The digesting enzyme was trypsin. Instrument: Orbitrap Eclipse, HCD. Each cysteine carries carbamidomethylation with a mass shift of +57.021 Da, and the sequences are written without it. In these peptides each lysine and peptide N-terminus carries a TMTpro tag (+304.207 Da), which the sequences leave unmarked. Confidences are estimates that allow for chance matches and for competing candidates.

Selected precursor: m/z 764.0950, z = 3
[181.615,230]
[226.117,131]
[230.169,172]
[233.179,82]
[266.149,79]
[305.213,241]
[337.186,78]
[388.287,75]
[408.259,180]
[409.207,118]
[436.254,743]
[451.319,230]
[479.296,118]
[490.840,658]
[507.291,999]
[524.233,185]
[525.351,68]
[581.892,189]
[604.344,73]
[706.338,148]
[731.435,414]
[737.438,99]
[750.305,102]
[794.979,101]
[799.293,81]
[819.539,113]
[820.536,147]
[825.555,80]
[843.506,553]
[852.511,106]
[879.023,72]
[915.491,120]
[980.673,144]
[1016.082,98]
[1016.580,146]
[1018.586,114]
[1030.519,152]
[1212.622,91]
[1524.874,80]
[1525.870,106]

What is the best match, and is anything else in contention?
  MAPPVDDLS(+79.97)PKK	high, 99%

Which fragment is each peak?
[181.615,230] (unknown)
[226.117,131] (unknown)
[230.169,172] (unknown)
[233.179,82] (unknown)
[266.149,79] (int APP)
[305.213,241] (cleaved tag)
[337.186,78] (unknown)
[388.287,75] (unknown)
[408.259,180] (a(1))
[409.207,118] (int PPVD)
[436.254,743] (b(1))
[451.319,230] (y(1))
[479.296,118] (a(2))
[490.840,658] (y(3)^2+)
[507.291,999] (b(2))
[524.233,185] (int PPVDD)
[525.351,68] (y(4)-H3PO4^2+)
[581.892,189] (y(5)-H3PO4^2+)
[604.344,73] (b(3))
[706.338,148] (unknown)
[731.435,414] (precursor-H3PO4^3+)
[737.438,99] (unknown)
[750.305,102] (unknown)
[794.979,101] (y(9)-H3PO4^2+)
[799.293,81] (unknown)
[819.539,113] (unknown)
[820.536,147] (unknown)
[825.555,80] (unknown)
[843.506,553] (y(10)-H3PO4^2+)
[852.511,106] (unknown)
[879.023,72] (y(11)-H3PO4^2+)
[915.491,120] (b(6))
[980.673,144] (y(3))
[1016.082,98] (unknown)
[1016.580,146] (unknown)
[1018.586,114] (unknown)
[1030.519,152] (b(7))
[1212.622,91] (b(9)-H3PO4)
[1524.874,80] (unknown)
[1525.870,106] (unknown)